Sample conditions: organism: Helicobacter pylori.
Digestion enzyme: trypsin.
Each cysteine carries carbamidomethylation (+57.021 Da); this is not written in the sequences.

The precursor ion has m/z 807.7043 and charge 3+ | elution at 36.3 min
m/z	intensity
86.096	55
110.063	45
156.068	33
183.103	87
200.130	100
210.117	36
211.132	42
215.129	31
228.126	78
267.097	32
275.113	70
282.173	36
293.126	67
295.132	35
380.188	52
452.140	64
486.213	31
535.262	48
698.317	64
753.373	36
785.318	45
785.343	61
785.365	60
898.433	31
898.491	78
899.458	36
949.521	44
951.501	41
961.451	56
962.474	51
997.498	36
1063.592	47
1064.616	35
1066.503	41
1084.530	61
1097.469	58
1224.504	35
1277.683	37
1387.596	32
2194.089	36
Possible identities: {"QVVCAASDGATAALSVISYLEHH + a sodium ion in place of a proton (+21.982 Da) (site open)": 0.40, "anything else": 0.60}
Identified fragments: 86.096 [immonium L/I] | 200.130 [a2] | 210.117 [b2-H2O] | 228.126 [b2] | 293.126 [y2] | 380.188 [LEH internal] | 535.262 [y4] | 698.317 [y5] | 785.365 [y6] | 898.433 [y7] | 997.498 [y8] | 1066.503 [y9-H2O] | 1084.530 [y9] | 1097.469 [y21^2] | 1224.504 [b13] | 2194.089 [y21]